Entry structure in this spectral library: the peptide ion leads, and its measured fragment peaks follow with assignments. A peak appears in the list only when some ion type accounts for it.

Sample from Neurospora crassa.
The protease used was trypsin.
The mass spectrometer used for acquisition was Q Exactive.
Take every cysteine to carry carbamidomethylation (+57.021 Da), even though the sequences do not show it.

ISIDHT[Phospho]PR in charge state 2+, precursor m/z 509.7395
* 272.172 100 (y2)
* 175.119 41 (y1)
* 173.129 32 (a2)
* 492.269 25 (y4-H3PO4)
* 201.124 17 (b2)
* 807.414 16 (y7-H3PO4)
* 607.296 13 (y5-H3PO4)
* 112.087 11 (imm R-NH3)
* 158.093 10 (y1-NH3)
* 110.072 9 (imm H)
* 720.382 9 (y6-H3PO4)
* 355.210 9 (y3-H3PO4)
* 404.212 6 (y7-H3PO4(2+))
* 590.242 6 (y4)
* 246.638 6 (y4-H3PO4(2+))
* 705.274 6 (y5)
* 255.145 6 (y2-NH3)
* 460.754 5 (precursor-H3PO4(2+))
* 304.154 5 (y5-H3PO4(2+))
* 453.198 4 (y7(2+))
* 295.627 4 (y4(2+))
* 254.161 4 (y2-H2O)
* 360.693 3 (y6-H3PO4(2+))
* 253.094 3 (internal-DH)
Confidence in the match: confident, 99%

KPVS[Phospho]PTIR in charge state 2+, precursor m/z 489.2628
* 175.119 100 (y1)
* 751.449 67 (y7-H3PO4)
* 486.302 51 (y4)
* 654.395 41 (y6-H3PO4)
* 158.093 30 (y1-NH3)
* 555.327 29 (y5-H3PO4)
* 440.274 26 (precursor-H3PO4(2+))
* 112.087 23 (imm R-NH3)
* 226.155 20 (b2)
* 425.218 17 (y7(2+))
* 376.229 16 (y7-H3PO4(2+))
* 307.213 15 (b3-H2O)
* 394.248 11 (b4-H3PO4)
* 209.130 9 (b2-NH3)
* 101.108 9 (a1)
Confidence in the match: confident, 99%